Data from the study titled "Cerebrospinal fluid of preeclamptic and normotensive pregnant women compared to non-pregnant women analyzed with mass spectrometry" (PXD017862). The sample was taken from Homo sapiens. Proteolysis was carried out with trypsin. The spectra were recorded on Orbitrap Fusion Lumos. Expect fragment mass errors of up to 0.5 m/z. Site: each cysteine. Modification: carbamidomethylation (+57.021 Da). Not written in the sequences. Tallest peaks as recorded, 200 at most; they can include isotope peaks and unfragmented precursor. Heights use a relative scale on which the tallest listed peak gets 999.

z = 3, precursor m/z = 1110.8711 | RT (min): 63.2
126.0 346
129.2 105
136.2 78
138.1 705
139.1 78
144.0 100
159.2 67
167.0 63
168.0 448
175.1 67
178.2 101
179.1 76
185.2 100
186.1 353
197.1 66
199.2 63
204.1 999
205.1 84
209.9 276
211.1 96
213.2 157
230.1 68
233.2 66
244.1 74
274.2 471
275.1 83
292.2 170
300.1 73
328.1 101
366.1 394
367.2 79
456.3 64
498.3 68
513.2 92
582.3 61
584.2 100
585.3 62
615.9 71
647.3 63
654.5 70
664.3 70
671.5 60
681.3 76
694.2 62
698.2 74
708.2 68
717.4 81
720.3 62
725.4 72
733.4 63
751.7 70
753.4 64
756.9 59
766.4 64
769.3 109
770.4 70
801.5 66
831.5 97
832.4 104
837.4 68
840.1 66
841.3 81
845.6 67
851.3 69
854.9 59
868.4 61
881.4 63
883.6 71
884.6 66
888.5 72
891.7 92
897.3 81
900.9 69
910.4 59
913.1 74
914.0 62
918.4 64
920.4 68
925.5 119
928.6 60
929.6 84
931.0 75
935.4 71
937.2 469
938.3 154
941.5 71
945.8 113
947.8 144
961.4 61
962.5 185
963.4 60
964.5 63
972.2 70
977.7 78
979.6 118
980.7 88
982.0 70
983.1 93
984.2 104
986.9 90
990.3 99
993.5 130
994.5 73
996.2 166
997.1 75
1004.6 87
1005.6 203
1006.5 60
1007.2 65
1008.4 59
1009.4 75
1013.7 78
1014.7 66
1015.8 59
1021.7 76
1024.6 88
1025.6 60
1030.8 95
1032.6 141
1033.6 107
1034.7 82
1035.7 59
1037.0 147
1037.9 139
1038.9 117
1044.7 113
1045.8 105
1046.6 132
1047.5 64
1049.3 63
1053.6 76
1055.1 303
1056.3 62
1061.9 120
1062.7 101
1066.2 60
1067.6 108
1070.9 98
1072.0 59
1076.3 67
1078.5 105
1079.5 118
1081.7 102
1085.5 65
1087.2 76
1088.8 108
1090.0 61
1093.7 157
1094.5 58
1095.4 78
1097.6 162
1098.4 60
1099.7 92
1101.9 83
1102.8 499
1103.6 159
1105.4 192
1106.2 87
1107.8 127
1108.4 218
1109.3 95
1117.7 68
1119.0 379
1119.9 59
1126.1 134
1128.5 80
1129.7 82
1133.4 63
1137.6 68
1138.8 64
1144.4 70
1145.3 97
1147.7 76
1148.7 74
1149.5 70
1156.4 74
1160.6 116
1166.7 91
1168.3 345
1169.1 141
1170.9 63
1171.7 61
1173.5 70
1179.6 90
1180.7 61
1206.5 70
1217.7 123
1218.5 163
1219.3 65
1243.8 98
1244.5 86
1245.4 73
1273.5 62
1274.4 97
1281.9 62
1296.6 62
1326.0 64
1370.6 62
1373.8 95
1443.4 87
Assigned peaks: 175.1: y_1+ +R, 717.4: y_7+, 832.4: y_8+ +D, 1032.6: y_10+ +SI, 1179.6: y_11+ +F, 1373.8: y_13+ +GH, 937.2: y_18++, 993.5: y_19++ +L, 1037.0: y_20++ +S, 1119.0: y_21++ +Y, 1168.3: y_22++ +V, 1217.7: y_23++ +V, 213.2: b_2+ +DP, 328.1: b_3+ +D, 456.3: b_4+ +Q, 513.2: b_5+ +G, 584.2: b_6+ +A, 698.2: b_7+ +N, 769.3: b_8+ +A, 897.3: b_9+ +Q, 1095.4: b_11+ +VV, 1078.5: b_11-NH3+, 979.6: b_19++ or b_10-NH3+, 1067.6: b_21-H2O++ or a_11+, 136.2: imm Y, 770.4: b_8+ M+1, 1033.6: y_10+ M+1, 1180.7: y_11+ M+1
Peptide call: DPDQGANAQVVYSLPDSAEGHFSIDATTGVIR
How sure: very high, 99%
Lower-ranked matches: none close
Formula: C143H220N40O52; Calculated mass: 3329.5800 Da; Explained intensity: 17%; Bond coverage: 19 of 31; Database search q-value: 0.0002; Neutral mass: 3329.591 Da; Residues the ladder does not order: D1-P2, P15-E19, G20-H21, S23-I24, A26-I31